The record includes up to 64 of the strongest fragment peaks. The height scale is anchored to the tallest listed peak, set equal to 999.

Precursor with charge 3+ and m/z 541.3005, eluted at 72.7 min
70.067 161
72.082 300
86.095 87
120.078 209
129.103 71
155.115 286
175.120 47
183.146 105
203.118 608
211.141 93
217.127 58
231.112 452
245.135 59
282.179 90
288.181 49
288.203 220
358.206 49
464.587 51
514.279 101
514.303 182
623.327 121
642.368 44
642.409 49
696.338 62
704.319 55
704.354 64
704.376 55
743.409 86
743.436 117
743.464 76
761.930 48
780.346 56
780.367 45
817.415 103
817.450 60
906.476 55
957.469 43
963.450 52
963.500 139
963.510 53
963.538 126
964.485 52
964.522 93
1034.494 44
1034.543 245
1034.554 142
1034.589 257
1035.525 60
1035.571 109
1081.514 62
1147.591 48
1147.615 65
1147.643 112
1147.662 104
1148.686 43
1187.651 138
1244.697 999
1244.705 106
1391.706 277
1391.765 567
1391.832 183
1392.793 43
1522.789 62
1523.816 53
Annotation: 175.120 is y1 +R; 288.203 is y2 +I; 514.303 is y4 +PE; 642.409 is y5 +K; 743.436 is y6 +T; 906.476 is y7 +Y; 963.538 is y8 +G; 1034.554 is y9 +A; 1147.643 is y10 +L; 1244.697 is y11 +P; 1391.765 is y12 +F; 464.587 is y12³⁺; 1522.789 is y13 +M; 761.930 is y13²⁺; 231.112 is b2 +VM; 1187.651 is b11-H2O; 203.118 is a2; 183.146 is int. PL-CO; 211.141 is int. PL; 282.179 is int. PLA; 358.206 is int. FPL; 70.067 is imm(P); 72.082 is imm(V); 86.095 is imm(L/I); 120.078 is imm(F); 1035.571 is y9 13C; 1523.816 is y13 13C
ID: VMFPLAGYTKPEIR
Probability correct: 99%
Other contenders: none found
Modified residues: none
Molecular formula: C76H120N18O19S
Calculated monoisotopic mass: 1620.8698 Da
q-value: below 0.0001
From protein: tRNA-specific 2-thiouridylase MnmA (mnmA, A5VJ48)
Location: 167-180
Measured neutral mass: 1620.880 Da
Stretches of unproven order: P11-E12

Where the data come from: The study characterizes membrane vesicles shed by Lactobacillus species and compares the protein content of purified vesicles with that of the producing cell pellets. Vesicles and pellets were harvested at 60 h from anaerobic MRS cultures in biological triplicate and analysed by shotgun proteomics. Recorded for this sample: organism: Lactobacillus reuteri; strain: ATCC 23272; material: cell pellet; time: 60 h growth; medium: MRS broth, anaerobic. The proteins underwent trypsin digestion. Instrument of acquisition: TripleTOF 5600.